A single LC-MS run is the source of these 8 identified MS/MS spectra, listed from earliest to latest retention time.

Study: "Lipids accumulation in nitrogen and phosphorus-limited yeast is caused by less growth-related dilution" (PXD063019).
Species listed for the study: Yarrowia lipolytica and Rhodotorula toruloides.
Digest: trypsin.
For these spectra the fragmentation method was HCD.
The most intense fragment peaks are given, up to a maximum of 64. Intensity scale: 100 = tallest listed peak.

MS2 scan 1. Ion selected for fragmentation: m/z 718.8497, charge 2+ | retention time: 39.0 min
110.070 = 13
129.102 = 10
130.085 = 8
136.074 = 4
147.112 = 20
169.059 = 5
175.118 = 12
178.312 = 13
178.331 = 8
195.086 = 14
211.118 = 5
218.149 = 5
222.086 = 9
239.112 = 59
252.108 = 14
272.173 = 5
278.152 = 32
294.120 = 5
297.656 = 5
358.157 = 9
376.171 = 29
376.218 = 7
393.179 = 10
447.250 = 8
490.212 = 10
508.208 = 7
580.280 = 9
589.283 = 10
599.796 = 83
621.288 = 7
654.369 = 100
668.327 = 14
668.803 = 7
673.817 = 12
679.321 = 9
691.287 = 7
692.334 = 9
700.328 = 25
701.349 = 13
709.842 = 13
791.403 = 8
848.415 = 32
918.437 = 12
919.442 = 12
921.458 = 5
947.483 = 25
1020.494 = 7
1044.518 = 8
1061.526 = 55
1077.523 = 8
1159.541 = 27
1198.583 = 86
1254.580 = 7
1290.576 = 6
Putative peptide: THHNVGGLLDDMK [almost certain, 99%]
Annotated peaks:
imm. H 110.070
y1-H2O 129.102
y1-NH3 130.085
y1 147.112
a2 211.118
b2 239.112
internal HN 252.108
y2 278.152
b3-H2O 358.157
b3 376.171
y3 393.179
b4 490.212
y4 508.208
b11^2+ 580.280
b5 589.283
y11^2+ 599.796
y5 621.288
y12^2+ 668.327
parent-H2O^2+ 709.842
y8 848.415
y9 947.483
b10 1044.518
y10 1061.526
b11 1159.541
y11 1198.583
b12 1290.576

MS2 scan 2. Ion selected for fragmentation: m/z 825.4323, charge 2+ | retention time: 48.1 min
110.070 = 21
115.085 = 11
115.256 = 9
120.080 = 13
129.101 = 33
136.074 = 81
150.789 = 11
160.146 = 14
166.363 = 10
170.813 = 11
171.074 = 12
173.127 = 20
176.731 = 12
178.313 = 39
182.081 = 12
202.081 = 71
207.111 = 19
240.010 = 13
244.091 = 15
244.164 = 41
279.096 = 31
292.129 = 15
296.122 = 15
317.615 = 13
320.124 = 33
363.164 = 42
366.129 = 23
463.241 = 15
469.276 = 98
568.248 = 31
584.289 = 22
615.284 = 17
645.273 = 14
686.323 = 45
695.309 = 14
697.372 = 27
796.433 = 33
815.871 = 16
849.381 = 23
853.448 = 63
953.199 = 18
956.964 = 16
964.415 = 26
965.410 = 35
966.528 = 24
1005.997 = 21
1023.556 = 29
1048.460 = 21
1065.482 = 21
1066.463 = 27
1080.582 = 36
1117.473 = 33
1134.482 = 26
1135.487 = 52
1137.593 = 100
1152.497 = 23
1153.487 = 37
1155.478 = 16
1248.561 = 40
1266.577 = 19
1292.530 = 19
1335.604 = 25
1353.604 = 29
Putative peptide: GVEGGLGGGIGNNVPQPK [highly likely, 90%]
Annotated peaks:
a2 129.101
internal EGG 244.091
y2 244.164
y4 469.276
y7 796.433
y8 853.448
y9 966.528
y10 1023.556
b13-NH3 1065.482
y11 1080.582
y12 1137.593

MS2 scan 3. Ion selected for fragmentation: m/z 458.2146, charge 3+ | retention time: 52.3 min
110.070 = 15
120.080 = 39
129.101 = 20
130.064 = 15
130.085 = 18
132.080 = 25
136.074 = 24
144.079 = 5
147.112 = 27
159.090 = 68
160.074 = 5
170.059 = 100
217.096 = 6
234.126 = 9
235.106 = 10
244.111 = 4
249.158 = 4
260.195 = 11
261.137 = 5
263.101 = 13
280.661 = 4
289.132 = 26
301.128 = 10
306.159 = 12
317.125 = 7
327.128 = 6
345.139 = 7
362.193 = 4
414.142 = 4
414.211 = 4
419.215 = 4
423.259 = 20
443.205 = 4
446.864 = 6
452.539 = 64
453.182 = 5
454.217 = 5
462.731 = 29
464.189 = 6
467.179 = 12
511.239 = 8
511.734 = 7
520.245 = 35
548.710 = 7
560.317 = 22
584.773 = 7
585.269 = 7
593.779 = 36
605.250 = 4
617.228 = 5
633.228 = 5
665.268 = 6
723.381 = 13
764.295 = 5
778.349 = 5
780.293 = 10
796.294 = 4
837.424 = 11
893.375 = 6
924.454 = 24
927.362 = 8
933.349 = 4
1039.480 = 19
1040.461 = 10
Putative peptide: WFDSNYHYIK [almost certain, 99%]
Annotated peaks:
imm. H 110.070
imm. F 120.080
y1-H2O 129.101
y1-NH3 130.085
imm. Y 136.074
y1 147.112
imm. W 159.090
internal FD-CO 235.106
y2 260.195
internal FD 263.101
y4^2+ 280.661
internal YH 301.128
a2 306.159
y5^2+ 362.193
internal HYI 414.211
y6^2+ 419.215
y3 423.259
parent-NH3^3+ 452.539
y7-NH3^2+ 454.217
y7^2+ 462.731
internal YHY 464.189
b7-NH3^2+ 467.179
y8-H2O^2+ 511.239
y8-NH3^2+ 511.734
y8^2+ 520.245
b8-NH3^2+ 548.710
y4 560.317
y9-H2O^2+ 584.773
y9-NH3^2+ 585.269
y9^2+ 593.779
b9-NH3^2+ 605.250
b5-NH3 633.228
y5 723.381
b6-NH3 796.294
y6 837.424
y7 924.454
b7-NH3 933.349
y8 1039.480

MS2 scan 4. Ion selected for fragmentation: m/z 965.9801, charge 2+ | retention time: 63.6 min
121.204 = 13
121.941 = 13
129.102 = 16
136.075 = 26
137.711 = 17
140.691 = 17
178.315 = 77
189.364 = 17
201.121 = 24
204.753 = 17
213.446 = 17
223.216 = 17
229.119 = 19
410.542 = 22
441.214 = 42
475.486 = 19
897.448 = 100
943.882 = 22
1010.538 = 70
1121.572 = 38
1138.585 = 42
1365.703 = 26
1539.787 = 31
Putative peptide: EVYSSNLQLGGTQIMYK [highly likely, 90%]
Annotated peaks:
y1-H2O 129.102
imm. Y 136.075
a2 201.121
b2 229.119
y3 441.214
y8 897.448
y9 1010.538
y10-NH3 1121.572
y10 1138.585
y12 1365.703
y14 1539.787

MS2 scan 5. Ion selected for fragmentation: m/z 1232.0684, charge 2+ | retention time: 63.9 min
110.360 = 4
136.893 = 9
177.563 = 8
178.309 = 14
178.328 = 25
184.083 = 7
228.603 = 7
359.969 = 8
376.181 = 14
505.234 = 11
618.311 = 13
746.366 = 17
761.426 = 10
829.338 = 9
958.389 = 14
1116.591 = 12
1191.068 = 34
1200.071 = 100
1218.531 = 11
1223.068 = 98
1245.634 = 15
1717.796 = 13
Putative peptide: EGNDLYHEM[Oxidation]IETGVIQLENDK [highly likely, 90%]
Annotated peaks:
y3 376.181
y4 505.234
y5 618.311
y6 746.366
b7 829.338
b8 958.389
y10 1116.591
parent-CH4SO^2+ 1200.071
b10 1218.531
parent-H2O^2+ 1223.068
y11 1245.634
b15 1717.796

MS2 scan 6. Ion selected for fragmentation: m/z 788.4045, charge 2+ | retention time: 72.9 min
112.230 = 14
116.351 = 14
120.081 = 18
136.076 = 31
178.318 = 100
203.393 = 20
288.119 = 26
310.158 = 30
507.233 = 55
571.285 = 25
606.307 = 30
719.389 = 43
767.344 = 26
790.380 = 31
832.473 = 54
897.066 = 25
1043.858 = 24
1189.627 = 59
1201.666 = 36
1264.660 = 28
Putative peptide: ASEVEEVILVGGMSR [highly likely, 90%]
Annotated peaks:
b3 288.119
y5 507.233
y6 606.307
y7 719.389
y8 832.473
y11 1189.627

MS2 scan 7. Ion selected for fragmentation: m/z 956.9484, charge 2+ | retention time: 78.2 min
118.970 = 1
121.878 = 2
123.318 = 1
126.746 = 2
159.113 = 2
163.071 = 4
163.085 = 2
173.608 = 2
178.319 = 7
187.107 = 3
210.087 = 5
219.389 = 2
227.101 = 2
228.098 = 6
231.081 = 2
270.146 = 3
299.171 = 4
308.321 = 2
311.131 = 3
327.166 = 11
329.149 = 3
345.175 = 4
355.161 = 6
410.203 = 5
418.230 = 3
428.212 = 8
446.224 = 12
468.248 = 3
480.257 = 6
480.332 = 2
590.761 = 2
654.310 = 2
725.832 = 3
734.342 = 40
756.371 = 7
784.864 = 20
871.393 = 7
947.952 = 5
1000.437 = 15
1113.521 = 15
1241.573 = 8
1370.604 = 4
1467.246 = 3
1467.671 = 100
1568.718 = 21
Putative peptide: ASSVTPEQLEDFESAFR [almost certain, 99%]
Annotated peaks:
internal SV-CO 159.113
internal SV 187.107
internal PE 227.101
b3-H2O 228.098
b4-H2O 327.166
b4 345.175
internal PEQ 355.161
a5 418.230
b5-H2O 428.212
b5 446.224
internal PEQL 468.248
y4 480.257
b7-H2O 654.310
y12-NH3^2+ 725.832
y12^2+ 734.342
y6 756.371
y13^2+ 784.864
y7 871.393
parent-H2O^2+ 947.952
y8 1000.437
y9 1113.521
y10 1241.573
y12 1467.671
y13 1568.718

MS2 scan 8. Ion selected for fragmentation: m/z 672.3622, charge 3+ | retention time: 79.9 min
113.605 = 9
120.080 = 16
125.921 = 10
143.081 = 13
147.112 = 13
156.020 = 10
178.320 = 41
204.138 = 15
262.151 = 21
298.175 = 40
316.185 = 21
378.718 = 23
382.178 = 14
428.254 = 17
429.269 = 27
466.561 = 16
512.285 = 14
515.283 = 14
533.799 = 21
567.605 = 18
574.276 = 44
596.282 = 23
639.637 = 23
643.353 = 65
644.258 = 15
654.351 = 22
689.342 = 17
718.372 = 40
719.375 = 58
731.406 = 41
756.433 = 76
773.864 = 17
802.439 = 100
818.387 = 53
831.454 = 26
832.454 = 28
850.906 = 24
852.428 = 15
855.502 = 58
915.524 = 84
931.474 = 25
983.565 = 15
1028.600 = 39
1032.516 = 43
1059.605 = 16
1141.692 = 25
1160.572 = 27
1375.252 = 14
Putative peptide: RSTVAQLVQTLEENDALK [highly likely, 90%]
Annotated peaks:
y1 147.112
b7^2+ 378.718
b8^2+ 428.254
b10-H2O^2+ 533.799
b6 643.353
y6 689.342
b13-H2O^2+ 719.375
b7 756.433
y7 818.387
b8 855.502
y8 931.474
b9 983.565
y9 1032.516
y10 1160.572